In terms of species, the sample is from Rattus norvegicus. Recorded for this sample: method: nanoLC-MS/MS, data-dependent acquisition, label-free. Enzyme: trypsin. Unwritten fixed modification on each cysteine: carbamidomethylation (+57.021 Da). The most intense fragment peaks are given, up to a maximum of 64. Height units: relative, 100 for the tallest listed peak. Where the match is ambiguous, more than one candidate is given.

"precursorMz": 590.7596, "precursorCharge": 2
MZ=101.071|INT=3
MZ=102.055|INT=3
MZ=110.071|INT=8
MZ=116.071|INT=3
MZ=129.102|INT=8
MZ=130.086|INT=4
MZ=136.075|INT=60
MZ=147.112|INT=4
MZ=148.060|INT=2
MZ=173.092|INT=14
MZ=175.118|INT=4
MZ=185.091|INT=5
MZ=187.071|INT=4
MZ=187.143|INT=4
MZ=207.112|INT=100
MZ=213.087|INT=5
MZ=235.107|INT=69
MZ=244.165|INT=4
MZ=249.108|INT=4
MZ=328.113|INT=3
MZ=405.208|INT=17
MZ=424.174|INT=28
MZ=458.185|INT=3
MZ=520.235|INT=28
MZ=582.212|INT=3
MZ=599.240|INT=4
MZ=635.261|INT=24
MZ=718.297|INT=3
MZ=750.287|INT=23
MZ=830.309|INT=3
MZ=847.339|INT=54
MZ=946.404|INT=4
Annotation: 102.055 is imm(E); 136.075 is imm(Y); 148.060 is y1; 185.091 is internal PD-CO; 207.112 is a2; 213.087 is internal PD; 235.107 is b2; 249.108 is y2; 328.113 is internal PDD; 405.208 is y3; 424.174 is y7++; 520.235 is y4; 599.240 is internal PDDDR; 635.261 is y5; 750.287 is y6; 830.309 is y7-NH3; 847.339 is y7; 946.404 is y8
Call: AYVPDDDRTE
Conf.: 99%
Could also be: none
PTMs: none | Calculated monoisotopic mass: 1179.5044 Da | Precursor mass error: +0.2 ppm | Matched intensity: 86% | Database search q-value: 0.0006 | Protein: Pro-epidermal growth factor (Egf, P07522) | Organism: Rattus norvegicus | Specificity: one end was not made by the enzyme